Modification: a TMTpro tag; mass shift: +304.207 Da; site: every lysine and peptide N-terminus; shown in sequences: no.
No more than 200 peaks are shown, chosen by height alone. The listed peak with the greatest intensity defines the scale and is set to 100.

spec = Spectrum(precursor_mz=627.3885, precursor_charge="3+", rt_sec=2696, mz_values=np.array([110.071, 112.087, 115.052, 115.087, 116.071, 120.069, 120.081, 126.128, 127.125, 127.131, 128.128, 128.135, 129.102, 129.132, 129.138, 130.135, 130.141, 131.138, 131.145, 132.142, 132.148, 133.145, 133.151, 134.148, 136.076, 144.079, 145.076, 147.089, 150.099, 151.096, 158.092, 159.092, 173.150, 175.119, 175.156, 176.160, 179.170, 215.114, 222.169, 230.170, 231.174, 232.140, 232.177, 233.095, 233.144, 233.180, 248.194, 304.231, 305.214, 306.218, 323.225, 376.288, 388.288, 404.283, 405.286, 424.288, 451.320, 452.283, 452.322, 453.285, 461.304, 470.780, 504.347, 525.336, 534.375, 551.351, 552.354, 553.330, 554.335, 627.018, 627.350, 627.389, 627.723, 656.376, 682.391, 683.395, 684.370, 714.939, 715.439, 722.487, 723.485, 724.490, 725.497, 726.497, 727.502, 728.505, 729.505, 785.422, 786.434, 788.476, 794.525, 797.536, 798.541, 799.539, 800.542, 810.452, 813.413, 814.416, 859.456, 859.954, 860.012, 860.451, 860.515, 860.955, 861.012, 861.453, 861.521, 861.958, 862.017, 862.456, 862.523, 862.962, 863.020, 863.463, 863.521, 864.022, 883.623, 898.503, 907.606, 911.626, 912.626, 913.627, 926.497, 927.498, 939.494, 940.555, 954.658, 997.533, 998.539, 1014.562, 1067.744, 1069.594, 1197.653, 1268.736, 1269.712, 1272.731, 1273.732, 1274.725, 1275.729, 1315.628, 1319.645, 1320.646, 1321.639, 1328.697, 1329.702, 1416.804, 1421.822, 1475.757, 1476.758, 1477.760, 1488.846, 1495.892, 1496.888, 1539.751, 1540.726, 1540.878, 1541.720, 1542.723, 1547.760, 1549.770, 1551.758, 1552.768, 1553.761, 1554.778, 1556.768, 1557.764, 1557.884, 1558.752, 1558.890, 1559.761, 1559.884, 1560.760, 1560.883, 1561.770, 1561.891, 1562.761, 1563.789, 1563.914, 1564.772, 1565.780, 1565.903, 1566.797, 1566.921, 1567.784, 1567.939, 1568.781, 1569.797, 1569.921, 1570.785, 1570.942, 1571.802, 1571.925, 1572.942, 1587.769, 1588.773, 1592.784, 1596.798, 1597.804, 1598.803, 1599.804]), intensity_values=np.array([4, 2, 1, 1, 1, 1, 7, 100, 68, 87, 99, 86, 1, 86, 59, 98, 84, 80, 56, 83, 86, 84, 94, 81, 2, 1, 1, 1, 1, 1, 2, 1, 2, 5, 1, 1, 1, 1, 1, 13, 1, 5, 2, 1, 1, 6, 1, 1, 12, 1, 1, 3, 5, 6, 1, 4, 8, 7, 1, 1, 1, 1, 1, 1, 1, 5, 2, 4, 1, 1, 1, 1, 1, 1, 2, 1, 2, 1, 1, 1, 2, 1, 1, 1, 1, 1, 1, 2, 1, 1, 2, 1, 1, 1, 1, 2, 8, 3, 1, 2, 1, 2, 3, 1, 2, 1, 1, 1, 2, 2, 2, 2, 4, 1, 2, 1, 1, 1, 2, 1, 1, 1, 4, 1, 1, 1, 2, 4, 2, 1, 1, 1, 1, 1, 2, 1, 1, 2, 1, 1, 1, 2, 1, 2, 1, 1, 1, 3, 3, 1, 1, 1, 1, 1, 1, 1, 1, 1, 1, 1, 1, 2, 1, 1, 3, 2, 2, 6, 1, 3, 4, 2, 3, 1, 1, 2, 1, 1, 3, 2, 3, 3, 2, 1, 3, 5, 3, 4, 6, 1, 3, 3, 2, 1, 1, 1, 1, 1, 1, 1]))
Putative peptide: FTMELAKK 0.99
Mods: only the fixed ones | Molecular formula: C68[13C]21H149N13[15N]6O21S | Monoisotopic mass: 1879.1423 Da | Explained intensity: 84% | Bonds covered: 7 of 7 | Observed mass: 1879.144 Da
Peak labels: 120.081 immonium F, 126.128 reporter ion, 127.125 reporter ion, 127.131 reporter ion, 128.128 reporter ion, 128.135 reporter ion, 129.132 reporter ion, 129.138 reporter ion, 130.135 reporter ion, 130.141 reporter ion, 131.138 reporter ion, 131.145 reporter ion, 132.142 reporter ion, 132.148 reporter ion, 133.145 reporter ion, 133.151 reporter ion, 134.148 reporter ion, 305.214 intact tag, 306.218 intact tag isotope, 424.288 a1, 451.320 y1, 452.283 b1, 452.322 y1 isotope, 453.285 b1 isotope, 525.336 a2, 534.375 y4^2, 553.330 b2, 554.335 b2 isotope, 627.389 prec^3, 627.723 prec^3 isotope, 656.376 a3, 684.370 b3, 714.939 y7^2, 715.439 y7^2 isotope, 785.422 a4, 813.413 b4, 814.416 b4 isotope, 883.623 y2, 898.503 a5, 926.497 b5, 927.498 b5 isotope, 954.658 y3, 997.533 b6, 998.539 b6 isotope, 1067.744 y4

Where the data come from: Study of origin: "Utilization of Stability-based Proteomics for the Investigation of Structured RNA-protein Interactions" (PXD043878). Origin (species): Homo sapiens. Recorded for this sample: strain: LNCaP; material: nuclear lysate. Proteolytic enzyme: trypsin. Instrument = Orbitrap Exploris 480; fragmentation = HCD.